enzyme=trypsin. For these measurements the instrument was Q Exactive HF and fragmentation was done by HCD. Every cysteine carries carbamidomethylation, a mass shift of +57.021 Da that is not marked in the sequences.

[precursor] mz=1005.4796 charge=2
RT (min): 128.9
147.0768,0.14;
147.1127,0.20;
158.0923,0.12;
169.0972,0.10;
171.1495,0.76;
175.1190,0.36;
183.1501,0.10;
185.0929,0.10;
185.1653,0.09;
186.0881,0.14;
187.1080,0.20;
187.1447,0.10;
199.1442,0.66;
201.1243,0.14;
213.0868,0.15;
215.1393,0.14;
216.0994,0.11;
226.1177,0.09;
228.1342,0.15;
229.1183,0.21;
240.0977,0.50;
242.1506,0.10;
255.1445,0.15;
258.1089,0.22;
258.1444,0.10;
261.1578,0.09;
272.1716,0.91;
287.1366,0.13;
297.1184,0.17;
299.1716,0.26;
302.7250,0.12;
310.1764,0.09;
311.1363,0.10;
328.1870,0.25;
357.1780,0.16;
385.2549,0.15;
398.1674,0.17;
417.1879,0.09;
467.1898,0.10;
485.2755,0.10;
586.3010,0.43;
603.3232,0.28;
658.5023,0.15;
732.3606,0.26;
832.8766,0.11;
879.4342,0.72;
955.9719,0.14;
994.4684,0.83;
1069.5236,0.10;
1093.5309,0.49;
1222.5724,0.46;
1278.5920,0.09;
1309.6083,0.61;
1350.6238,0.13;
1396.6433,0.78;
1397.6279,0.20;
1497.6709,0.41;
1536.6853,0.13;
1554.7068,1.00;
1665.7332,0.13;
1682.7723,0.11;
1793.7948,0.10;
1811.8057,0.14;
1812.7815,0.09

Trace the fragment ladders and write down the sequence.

Precursor m/z 1005.4796 at 2+ works out to 2008.945 Da neutral mass.

y ladder as read from the C-terminus, with water plus a proton (19.018) as the base:
y1 175.1190: +156.1012 = R
y2 272.1716: +97.0526 = P
y3 385.2549: +113.0833 = L/I
y 603.3232: +218.0683 = possibly A + M(+15.99), or M + S (order not shown)
y 732.3606: +129.0374 = E
y 879.4342: +147.0736 = F
y 994.4684: +115.0342 = D
y 1093.5309: +99.0625 = V
y 1222.5724: +129.0415 = E
y 1309.6083: +87.0359 = S
y 1396.6433: +87.0350 = S
y 1554.7068: +158.0635 = possibly A + S, or G + T (order not shown)
y 1682.7723: +128.0655 = Q
y 1811.8057: +129.0334 = E
Last y ion to MH+: 198.15 = a mass that would fit V + V

b series read N-terminus first; origin at a proton (1.007):
b2 199.1442: +198.1369 = a mass that would fit V + V
b3 328.1870: +129.0428 = E
b 1278.5920: +950.4050 = a gap that this step does not resolve

That gives [gap 198.1369]EQ[gap 158.0635]SSEVDFE[gap 218.0683]LPR; these steps do not settle the rest. Leu and Ile weigh the same, so both are written L.

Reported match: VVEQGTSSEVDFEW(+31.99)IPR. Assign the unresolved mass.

The gap of 198.1369 is VV, calculated 198.137.
The gap of 158.0635 is GT, calculated 158.069.
The gap of 218.0683 is W(+31.99), calculated 218.069.
Peptide mass: 2008.938 Da (calculated).

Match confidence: 90%
Interpreted peaks:
175.1190	y1
272.1716	y2
385.2549	y3
603.3232	y4
732.3606	y5
879.4342	y6
994.4684	y7
1093.5309	y8
1222.5724	y9
1309.6083	y10
1396.6433	y11
1497.6709	y12
1554.7068	y13
1682.7723	y14
1811.8057	y15
199.1442	b2
328.1870	b3
1278.5920	b12
158.0923	y1-NH3
255.1445	y2-NH3
586.3010	y4-NH3
1536.6853	y13-H2O
1665.7332	y14-NH3
832.8766	y14-H2O++
1793.7948	y15-H2O
310.1764	b3-H2O
171.1495	a2
186.0881	internal-QG
201.1243	internal-VE-CO
229.1183	internal-VE
240.0977	internal-EQ-H2O
258.1089	internal-EQ
287.1366	internal-QGT
357.1780	internal-VEQ